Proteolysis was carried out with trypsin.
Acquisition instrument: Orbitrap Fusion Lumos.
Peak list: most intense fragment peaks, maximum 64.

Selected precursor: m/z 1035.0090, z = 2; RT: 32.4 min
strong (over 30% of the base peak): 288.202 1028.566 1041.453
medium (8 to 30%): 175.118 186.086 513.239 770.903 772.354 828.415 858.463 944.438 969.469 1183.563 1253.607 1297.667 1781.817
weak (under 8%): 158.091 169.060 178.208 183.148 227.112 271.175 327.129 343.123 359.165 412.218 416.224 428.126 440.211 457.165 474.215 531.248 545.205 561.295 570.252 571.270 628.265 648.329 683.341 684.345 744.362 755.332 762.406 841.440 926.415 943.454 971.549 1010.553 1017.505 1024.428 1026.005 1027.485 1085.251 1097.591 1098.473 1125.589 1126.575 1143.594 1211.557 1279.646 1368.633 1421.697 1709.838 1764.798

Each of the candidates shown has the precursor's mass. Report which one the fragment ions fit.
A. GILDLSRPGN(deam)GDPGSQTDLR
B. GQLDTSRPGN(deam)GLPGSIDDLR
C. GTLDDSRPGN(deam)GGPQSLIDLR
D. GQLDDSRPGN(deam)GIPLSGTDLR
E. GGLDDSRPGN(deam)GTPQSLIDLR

Choice D, GQLDDSRPGN(deam)GIPLSGTDLR. Matched ions (b and y): 3 for A, 6 for B, 3 for C, 18 for D and 3 for E.

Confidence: 99%
Ions assigned:
| m/z | ion |
|---|---|
| 175.12 | y1 |
| 288.20 | y2 |
| 561.30 | y5 |
| 648.33 | y6 |
| 858.46 | y8 |
| 971.55 | y9 |
| 1028.57 | y10 |
| 1143.59 | y11 |
| 1297.67 | y13 |
| 770.90 | y15^2 |
| 828.42 | y16^2 |
| 186.09 | b2 |
| 772.35 | b7 |
| 1041.45 | b10 |
| 1098.47 | b11 |
| 1211.56 | b12 |
| 1421.70 | b14 |
| 1781.82 | b18 |
| 841.44 | y8-NH3 |
| 1010.55 | y10-H2O |
| 1125.59 | y11-H2O |
| 1126.58 | y11-NH3 |
| 1279.65 | y13-H2O |
| 169.06 | b2-NH3 |
| 755.33 | b7-NH3 |
| 1024.43 | b10-NH3 |
| 1764.80 | b18-NH3 |
| 158.09 | a2 |
| 271.18 | a3 |
| 744.36 | a7 |
| 1183.56 | a12 |
| 1026.01 | p-H2O^2 |
| 327.13 | int PGN(deam)G |
| 359.17 | int DSR |
| 440.21 | int PGN(deam)GI |
| 571.27 | int PLSGTD |